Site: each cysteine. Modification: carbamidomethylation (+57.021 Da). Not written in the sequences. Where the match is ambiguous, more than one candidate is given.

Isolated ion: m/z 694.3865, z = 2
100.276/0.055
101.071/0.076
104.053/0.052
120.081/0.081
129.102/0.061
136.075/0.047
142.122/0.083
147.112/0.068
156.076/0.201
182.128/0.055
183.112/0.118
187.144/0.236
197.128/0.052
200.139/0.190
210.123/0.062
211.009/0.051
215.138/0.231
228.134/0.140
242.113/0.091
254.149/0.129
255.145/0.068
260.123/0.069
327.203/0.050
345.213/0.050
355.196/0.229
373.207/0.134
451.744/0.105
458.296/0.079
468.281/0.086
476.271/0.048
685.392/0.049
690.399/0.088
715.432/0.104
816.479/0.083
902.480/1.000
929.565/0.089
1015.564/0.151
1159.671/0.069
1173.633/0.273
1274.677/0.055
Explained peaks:
147.112,y(1) +K
476.271,y(4) +SEL
690.399,y(6) +TL
902.480,y(8) +PD
451.744,y(8)^2
1015.564,y(9) +L
1173.633,y(11) +GT
1274.677,y(12) +T
215.138,b(2) +LT
373.207,b(4) +GT
129.102,y(1)-18
197.128,b(2)-18
254.149,b(3)-18
355.196,b(4)-18
468.281,b(5)-18
187.144,a(2)
345.213,a(4)
242.113,internal TGT-18
260.123,internal TGT
Top candidate: LTGTLPDTLSELK
Confidence: near certain
Modified residues: none
Formula: C61H106N14O22
Theoretical neutral mass: 1386.7606 Da
Precursor error: -1.6 ppm
Intensity explained: 64%
Bond coverage: 7 of 12
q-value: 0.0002
Taxon: Marchantia polymorpha
Neutral mass: 1386.758 Da

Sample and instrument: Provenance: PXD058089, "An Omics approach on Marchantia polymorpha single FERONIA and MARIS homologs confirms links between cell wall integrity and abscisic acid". The sample was sourced from Marchantia polymorpha. Recorded for this sample: run type: fraction series; material: thallus with rhizoids; pooled conditions: Tak-1, Tak-2, Mpfer-1, Mpmri-1; extract: strong cation exchange fractionation; fraction: SCX fraction 5. For digestion, trypsin was used. The measurements used Q Exactive Plus as the mass spectrometer and HCD for fragmentation.